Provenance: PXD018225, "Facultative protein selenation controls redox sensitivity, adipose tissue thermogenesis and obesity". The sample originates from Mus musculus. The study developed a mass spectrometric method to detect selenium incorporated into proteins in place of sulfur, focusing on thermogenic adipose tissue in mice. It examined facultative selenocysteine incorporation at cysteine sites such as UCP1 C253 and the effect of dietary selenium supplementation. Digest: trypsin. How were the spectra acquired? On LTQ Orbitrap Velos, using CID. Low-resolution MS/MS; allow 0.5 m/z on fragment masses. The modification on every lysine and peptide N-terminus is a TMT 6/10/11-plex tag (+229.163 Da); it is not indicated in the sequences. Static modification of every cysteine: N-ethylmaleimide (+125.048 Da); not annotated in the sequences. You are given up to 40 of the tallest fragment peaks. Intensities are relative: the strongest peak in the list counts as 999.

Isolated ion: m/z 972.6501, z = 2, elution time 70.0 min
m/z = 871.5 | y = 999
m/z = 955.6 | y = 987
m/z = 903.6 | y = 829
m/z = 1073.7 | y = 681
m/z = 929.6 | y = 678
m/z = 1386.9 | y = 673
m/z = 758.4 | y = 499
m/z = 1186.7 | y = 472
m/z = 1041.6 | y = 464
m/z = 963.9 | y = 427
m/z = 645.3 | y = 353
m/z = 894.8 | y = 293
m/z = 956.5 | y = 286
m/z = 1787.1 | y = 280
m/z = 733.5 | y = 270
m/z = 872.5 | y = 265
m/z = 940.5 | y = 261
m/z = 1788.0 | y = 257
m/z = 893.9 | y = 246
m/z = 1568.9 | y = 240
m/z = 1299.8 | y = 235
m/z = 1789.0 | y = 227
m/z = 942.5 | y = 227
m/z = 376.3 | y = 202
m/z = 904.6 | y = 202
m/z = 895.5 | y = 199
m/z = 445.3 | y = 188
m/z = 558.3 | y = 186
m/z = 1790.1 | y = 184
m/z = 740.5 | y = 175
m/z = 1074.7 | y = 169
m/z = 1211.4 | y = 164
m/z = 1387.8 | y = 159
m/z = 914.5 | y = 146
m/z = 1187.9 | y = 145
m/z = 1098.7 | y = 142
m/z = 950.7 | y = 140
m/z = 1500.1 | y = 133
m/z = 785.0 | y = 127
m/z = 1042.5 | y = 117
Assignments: 376.3 y1, 445.3 b2, 558.3 b3, 645.3 b4, 733.5 y2, 740.5 b5-H2O, 758.4 b5, 785.0 b11 2+, 871.5 b6, 872.5 b6 iso1, 903.6 y4, 904.6 y4 iso1, 963.9 precursor-H2O 2+, 1041.6 b8, 1042.5 b8 iso1, 1073.7 y6, 1074.7 y6 iso1, 1098.7 b9, 1186.7 y7, 1187.9 y7 iso1, 1299.8 y8, 1386.9 y9, 1387.8 y9 iso1, 1500.1 y10, 1568.9 b11
Plausible peptides:
#1 NTISLLVAGLKK (prob. 99%)
Chemical formula: C81[13C]12H165N18[15N]3O22; Monoisotopic mass: 1943.2752 Da; Precursor error: +5.4 ppm; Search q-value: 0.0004; Organism: Mus musculus; Observed mass: 1943.286 Da; Order not shown by the fragments: N1-T2, V7-A8